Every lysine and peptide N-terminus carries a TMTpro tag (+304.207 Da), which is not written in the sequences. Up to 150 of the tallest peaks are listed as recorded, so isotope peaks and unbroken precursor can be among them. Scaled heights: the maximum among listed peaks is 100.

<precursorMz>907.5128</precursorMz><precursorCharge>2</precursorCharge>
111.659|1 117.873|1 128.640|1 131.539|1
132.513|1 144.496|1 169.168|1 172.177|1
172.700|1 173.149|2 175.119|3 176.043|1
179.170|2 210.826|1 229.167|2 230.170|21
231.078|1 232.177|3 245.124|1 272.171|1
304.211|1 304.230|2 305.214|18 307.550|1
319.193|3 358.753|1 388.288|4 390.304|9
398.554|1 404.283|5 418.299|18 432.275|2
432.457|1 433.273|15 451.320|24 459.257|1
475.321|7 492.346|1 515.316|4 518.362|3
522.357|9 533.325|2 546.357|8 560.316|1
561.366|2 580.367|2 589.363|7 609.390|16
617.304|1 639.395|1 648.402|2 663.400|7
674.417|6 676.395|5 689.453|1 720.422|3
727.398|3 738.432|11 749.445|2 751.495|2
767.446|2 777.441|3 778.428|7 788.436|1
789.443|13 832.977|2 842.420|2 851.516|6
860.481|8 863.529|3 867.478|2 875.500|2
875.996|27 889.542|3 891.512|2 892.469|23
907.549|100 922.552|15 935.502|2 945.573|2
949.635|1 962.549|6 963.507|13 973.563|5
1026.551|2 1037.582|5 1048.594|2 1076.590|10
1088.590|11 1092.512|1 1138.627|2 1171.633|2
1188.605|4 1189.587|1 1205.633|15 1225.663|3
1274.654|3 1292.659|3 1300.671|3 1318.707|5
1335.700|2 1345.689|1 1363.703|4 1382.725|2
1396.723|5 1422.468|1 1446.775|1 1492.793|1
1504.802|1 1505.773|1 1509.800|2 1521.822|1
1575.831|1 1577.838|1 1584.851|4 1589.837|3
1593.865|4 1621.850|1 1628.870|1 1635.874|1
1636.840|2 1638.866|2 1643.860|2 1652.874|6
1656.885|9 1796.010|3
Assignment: LGNSTDALESAK
Estimated confidence: confident
Modifications: only the fixed ones
Elemental formula: C65[13C]14H134N16[15N]4O27
Error: +1.8 ppm
Share of listed intensity explained: 39%
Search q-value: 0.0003
Observed mass: 1813.011 Da
Matched peaks: 451.320 y1, 892.469 b6, 418.299 b1, 305.214 cleaved tag, 609.390 y3, 922.552 y6, 1205.633 b9, 963.507 b7, 738.432 y4, 1076.590 b8, 390.304 a1, 522.357 y2, 589.363 b3, 475.321 b2, 851.516 y5, 1396.723 y11, 676.395 b4, 1037.582 y7, 1188.605 b9-NH3, 1363.703 b11, 1292.659 b10, 1274.654 b10-H2O, 720.422 y4-H2O, 777.441 b5, 1225.663 y9, 648.402 a4, 1048.594 a8, 1335.700 a11, 749.445 a5, 1138.627 y8, 561.366 a3, 1345.689 b11-H2O

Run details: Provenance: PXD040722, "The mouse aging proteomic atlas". Material from Mus musculus was analysed. Experimental condition: strain: C57BL/6J; genotype: wild type; mixed in run: ages 6, 15, 24 and 30 months. The proteins underwent trypsin digestion. Instrument = Orbitrap Fusion Lumos.